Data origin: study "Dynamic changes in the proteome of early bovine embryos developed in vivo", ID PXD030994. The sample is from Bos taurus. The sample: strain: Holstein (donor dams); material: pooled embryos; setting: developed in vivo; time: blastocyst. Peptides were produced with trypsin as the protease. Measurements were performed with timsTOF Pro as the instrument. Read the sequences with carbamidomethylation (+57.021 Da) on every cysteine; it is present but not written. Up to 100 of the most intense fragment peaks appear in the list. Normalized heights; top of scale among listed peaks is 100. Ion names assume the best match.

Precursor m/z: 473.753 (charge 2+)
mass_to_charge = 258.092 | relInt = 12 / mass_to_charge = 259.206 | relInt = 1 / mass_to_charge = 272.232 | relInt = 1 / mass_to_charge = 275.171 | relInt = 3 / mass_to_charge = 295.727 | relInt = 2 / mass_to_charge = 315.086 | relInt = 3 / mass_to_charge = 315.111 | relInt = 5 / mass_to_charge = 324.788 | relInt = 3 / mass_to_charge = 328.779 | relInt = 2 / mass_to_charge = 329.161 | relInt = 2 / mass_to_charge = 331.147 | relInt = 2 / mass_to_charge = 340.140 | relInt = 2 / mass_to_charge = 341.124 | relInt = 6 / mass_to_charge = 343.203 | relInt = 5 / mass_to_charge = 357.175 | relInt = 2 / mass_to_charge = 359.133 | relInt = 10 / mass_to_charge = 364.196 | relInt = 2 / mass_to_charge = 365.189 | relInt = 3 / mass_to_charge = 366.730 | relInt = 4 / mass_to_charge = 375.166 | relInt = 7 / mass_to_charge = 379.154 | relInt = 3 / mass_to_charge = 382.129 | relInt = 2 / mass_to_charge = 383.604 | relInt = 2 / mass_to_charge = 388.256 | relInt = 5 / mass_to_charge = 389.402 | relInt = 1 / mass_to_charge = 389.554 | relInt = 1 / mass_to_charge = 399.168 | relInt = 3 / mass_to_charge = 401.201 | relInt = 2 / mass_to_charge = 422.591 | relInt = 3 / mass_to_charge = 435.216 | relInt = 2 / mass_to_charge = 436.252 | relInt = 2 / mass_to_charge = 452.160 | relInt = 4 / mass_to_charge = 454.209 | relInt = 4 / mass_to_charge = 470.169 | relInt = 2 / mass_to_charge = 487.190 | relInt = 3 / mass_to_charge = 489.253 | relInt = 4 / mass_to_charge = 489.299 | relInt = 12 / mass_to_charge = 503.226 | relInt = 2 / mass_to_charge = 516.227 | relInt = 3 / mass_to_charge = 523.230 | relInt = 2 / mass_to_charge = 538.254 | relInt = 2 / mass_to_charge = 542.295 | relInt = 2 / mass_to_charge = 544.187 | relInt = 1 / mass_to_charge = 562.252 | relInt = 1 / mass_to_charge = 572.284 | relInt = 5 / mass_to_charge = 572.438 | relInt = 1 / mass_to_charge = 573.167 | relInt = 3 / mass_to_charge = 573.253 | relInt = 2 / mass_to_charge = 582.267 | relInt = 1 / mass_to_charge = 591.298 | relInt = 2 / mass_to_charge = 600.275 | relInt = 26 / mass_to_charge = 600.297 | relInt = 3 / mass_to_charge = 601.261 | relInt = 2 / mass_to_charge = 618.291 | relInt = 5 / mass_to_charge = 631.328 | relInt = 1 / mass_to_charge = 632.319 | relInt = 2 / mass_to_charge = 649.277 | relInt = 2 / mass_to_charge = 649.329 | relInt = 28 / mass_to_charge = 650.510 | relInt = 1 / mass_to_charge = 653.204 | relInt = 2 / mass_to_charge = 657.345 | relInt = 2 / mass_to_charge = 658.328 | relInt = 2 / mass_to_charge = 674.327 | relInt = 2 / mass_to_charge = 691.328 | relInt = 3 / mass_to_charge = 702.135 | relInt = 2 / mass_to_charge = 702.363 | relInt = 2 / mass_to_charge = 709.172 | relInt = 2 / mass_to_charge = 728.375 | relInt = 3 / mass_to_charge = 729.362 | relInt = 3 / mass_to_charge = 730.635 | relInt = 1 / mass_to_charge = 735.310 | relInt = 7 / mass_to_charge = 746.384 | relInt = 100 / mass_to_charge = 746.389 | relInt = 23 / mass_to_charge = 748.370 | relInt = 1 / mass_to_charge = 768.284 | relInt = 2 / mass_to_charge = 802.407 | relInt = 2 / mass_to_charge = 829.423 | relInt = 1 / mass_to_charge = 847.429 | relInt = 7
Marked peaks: 649.329 [y5+] | 600.275 [internal PCTLQ] | 746.389 [y6+] | 489.299 [y4+] | 375.166 [internal CTL] | 847.429 [y7+] | 388.256 [y3+] | 728.375 [y6-H2O+] | 275.171 [y2+] | 729.362 [y6-NH3+] | 365.189 [y6-NH3++] | 632.319 [y5-NH3+] | 503.226 [internal CTLQ] | 631.328 [y5-H2O+] | 829.423 [y7-H2O+]
Hits:
- VTPCTLQK - 0.99
PTMs: only the fixed ones | Chemical formula: C40H71N11O13S | Calculated monoisotopic mass: 945.4954 Da | Share of listed intensity explained: 32% | Species: Bos taurus | Precursor neutral mass: 945.491 Da | Stretches of unproven order: Q7-K8